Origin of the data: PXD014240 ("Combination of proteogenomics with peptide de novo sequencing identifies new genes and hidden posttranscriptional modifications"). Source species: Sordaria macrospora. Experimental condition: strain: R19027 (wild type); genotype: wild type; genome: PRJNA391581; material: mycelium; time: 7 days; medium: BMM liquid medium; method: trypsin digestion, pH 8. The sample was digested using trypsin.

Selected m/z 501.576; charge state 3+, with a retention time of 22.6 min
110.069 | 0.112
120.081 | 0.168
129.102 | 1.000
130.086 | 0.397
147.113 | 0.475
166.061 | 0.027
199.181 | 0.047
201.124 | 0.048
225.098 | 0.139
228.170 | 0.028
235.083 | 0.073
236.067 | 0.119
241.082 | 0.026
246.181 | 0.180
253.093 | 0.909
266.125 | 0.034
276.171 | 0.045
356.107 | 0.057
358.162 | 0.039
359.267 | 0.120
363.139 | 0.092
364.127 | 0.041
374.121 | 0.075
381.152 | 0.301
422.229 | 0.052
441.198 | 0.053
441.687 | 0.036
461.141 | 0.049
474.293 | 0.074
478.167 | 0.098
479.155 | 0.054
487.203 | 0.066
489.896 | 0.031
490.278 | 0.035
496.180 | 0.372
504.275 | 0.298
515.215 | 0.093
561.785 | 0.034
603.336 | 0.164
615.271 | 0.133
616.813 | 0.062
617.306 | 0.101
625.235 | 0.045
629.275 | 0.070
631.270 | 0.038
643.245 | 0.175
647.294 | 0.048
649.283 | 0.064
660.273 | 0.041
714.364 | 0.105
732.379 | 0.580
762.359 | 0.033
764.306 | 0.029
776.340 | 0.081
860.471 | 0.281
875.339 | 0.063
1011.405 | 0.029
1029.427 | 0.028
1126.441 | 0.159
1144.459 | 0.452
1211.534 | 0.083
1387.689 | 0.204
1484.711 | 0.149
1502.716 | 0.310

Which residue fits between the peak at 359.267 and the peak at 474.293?
The step is 115.026; aspartate (D) has residue mass 115.027 and matches it.

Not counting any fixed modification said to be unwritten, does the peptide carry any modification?
Yes (deamidation on N4).

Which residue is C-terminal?
K, that is, lysine.

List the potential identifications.
DHQN[Deamidated]FKEEDIVK
How sure: secure, 99%

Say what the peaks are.
120.08 -> immonium F | 129.10 -> y1-H2O | 130.09 -> y1-NH3 | 147.11 -> y1 | 225.10 -> a2 | 228.17 -> y2-H2O | 235.08 -> b2-H2O | 246.18 -> y2 | 253.09 -> b2 | 266.13 -> internal HQ | 276.17 -> internal FK | 356.11 -> internal EED-H2O | 358.16 -> internal EDI | 359.27 -> y3 | 363.14 -> b3-H2O | 364.13 -> b3-NH3 | 374.12 -> internal EED | 381.15 -> b3 | 422.23 -> y7-NH3++ | 441.69 -> b7-H2O++ | 474.29 -> y4 | 478.17 -> b4-H2O | 479.16 -> b4-NH3 | 487.20 -> internal EEDI | 496.18 -> b4 | 504.28 -> y8++ | 515.22 -> b8++ | 561.79 -> y9++ | 603.34 -> y5 | 616.81 -> y10-H2O++ | 617.31 -> y10-NH3++ | 625.24 -> b5-H2O | 629.28 -> b10++ | 643.25 -> b5 | 714.36 -> y6-H2O | 732.38 -> y6 | 860.47 -> y7 | 1029.43 -> b8 | 1126.44 -> b9-H2O | 1144.46 -> b9 | 1387.69 -> y11 | 1502.72 -> prec

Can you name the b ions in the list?
b2, b3, b4, b5, b8, b9 and b10.